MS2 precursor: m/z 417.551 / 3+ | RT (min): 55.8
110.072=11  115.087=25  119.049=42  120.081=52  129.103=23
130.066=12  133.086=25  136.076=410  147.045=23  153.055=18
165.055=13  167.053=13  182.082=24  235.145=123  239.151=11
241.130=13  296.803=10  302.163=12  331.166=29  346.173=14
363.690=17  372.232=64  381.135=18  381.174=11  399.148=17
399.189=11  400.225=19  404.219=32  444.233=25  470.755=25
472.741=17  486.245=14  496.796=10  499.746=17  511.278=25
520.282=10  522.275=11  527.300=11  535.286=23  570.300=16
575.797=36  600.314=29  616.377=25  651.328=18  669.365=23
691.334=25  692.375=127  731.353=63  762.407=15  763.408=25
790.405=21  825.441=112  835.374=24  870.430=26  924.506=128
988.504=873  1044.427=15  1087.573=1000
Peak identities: 182.082 y1; 600.314 y4; 731.353 y5; 444.233 y6^2; 988.504 y7; 1087.573 y8; 520.282 b4; 651.328 b5; 535.286 b8^2; 870.430 y6-NH3; 486.245 y7-NH3^2; 346.173 b3-H2O; 399.189 b6-NH3^2; 235.145 a2; 136.076 immonium Y
Best hit: YVTRMYRVY
ID confidence: 0.99
Runners-up: none in contention
Chemical formula: C58H87N15O14S
Calculated monoisotopic mass: 1249.6278 Da
Share of listed intensity explained: 69%
From protein: Protein flightless-1 homolog (FLII, Q13045)
Position in protein: 617-625
Species: Homo sapiens

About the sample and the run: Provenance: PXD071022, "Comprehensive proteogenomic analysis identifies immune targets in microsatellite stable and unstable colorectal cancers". Source species: Homo sapiens. Conditions of this sample: material: primary tumor tissue (colon); clinical group: colorectal signet ring cell carcinoma; extract: HLA class I peptides (W6/32 immunoprecipitation). Peptides analyzed as is, no protease digest. Measurements were performed with Orbitrap Ascend as the instrument.